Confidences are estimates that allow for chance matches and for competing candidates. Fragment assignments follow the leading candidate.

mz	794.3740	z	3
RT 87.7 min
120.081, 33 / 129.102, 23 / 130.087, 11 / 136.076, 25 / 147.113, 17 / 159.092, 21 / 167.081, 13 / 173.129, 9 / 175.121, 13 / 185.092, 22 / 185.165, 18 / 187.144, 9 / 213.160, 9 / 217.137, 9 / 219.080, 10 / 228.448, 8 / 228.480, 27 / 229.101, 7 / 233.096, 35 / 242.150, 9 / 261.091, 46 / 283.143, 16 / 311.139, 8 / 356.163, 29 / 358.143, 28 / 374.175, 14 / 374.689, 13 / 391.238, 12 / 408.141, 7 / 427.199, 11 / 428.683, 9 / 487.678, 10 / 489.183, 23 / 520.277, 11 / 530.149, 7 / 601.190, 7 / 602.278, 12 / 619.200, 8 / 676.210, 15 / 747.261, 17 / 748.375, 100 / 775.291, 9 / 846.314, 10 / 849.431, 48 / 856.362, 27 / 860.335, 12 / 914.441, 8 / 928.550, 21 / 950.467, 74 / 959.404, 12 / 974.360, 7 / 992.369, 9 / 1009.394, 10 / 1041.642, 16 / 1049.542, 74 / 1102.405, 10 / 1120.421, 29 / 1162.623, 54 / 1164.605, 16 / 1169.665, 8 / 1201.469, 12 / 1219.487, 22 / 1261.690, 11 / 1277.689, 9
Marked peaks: 147.11 is y1, 391.24 is y3, 520.28 is y4, 748.38 is y6, 374.69 is y6++, 849.43 is y7, 950.47 is y8, 1049.54 is y9, 1162.62 is y10, 1261.69 is y11, 992.37 is b11, 1120.42 is b12, 1219.49 is b13, 129.10 is y1-H2O, 130.09 is y1-NH3, 974.36 is b11-H2O, 1102.41 is b12-H2O, 1201.47 is b13-H2O, 185.17 is internal VI-CO, 213.16 is internal VI, 229.10 is internal PM, 233.10 is internal ME-CO, 242.15 is internal LAG, 261.09 is internal ME, 356.16 is internal EML-H2O, 358.14 is internal PME, 374.18 is internal EML, 489.18 is internal PMEM
Top hit: EM(ox)LAGCGAGT(-h2o)CQVIVTTPMEMLK
Match confidence: 20%
Other candidates: E(-h2o)M(ox)LAGCGAGTCQVIVTTPMEMLK (15%); something unlisted (65%)
Same sequence; the site is what is uncertain.

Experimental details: The sample originates from Homo sapiens. Sample details: strain: HEK-293T; material: nuclear extract; extract: mNeonGreen-Trap immunoprecipitation. Enzyme used for proteolysis: trypsin. MS/MS on Orbitrap Exploris 480, fragmentation by HCD.